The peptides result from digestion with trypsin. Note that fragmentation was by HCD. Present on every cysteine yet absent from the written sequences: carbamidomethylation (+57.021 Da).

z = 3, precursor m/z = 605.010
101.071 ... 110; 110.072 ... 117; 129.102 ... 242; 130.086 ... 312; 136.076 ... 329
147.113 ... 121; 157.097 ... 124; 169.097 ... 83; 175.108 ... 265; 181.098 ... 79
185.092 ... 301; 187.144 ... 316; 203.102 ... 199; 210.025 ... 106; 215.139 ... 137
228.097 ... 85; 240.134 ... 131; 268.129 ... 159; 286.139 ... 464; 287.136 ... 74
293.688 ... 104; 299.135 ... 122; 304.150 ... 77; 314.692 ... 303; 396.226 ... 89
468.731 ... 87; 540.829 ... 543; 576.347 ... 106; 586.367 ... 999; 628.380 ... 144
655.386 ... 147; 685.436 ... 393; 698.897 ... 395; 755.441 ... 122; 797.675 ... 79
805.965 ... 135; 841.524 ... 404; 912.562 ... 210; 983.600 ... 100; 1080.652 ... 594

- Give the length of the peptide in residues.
  The peptide is 19 residues long.

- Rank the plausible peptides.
  TTTLSGTAPAAGVVPSRVK (99%)

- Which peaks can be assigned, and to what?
  129.102  y1-H2O+
130.086  y1-NH3+
147.113  y1+
157.097  internal GV
169.097  internal AP
175.108  a2+
185.092  b2-H2O+
187.144  internal TL-CO
203.102  b2+
215.139  internal TL
240.134  internal APA
286.139  b3-H2O+
293.688  y5++
304.150  b3+
396.226  internal PAAGV
540.829  y11++
576.347  y12++
586.367  y5+
655.386  y14++
685.436  y6+
698.897  y15++
755.441  y16++
805.965  y17++
841.524  y8+
912.562  y9+
983.600  y10+
1080.652  y11+

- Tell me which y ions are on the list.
  y1, y5, y6, y8, y9, y10, y11, y12, y14, y15, y16 and y17.

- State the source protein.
  Microtubule-associated protein 4 (MAP4, P27816), residues 872 to 890.

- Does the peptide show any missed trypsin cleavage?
  Number missed: 1, directly after R17.